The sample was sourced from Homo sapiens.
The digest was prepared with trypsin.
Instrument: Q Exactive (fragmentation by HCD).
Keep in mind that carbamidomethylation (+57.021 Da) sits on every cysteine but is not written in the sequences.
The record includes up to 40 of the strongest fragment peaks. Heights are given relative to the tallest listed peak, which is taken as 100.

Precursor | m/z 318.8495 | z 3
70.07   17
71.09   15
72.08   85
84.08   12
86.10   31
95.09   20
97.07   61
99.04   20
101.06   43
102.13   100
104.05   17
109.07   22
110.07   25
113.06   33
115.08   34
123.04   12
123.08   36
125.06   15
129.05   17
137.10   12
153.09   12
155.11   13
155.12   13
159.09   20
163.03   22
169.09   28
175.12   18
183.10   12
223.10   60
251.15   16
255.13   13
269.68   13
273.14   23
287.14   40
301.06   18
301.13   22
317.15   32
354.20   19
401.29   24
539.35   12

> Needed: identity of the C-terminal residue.
R (arginine).

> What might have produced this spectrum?
VMWHLLR 90%

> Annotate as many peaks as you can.
immonium V (72.08); immonium L/I (86.10); immonium H (110.07); y3 (401.29); immonium W (159.09); y5-NH3++ (354.20); y1 (175.12); immonium M (104.05); y4++ (269.68)

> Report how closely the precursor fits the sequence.
Using the theoretical m/z of 318.8496, one obtains an error of -0.3 ppm.

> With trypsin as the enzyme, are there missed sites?
It has none.

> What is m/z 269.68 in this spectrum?
m/z 269.68 corresponds to y4++, i.e. the last 4 residues (HLLR), charge 2+.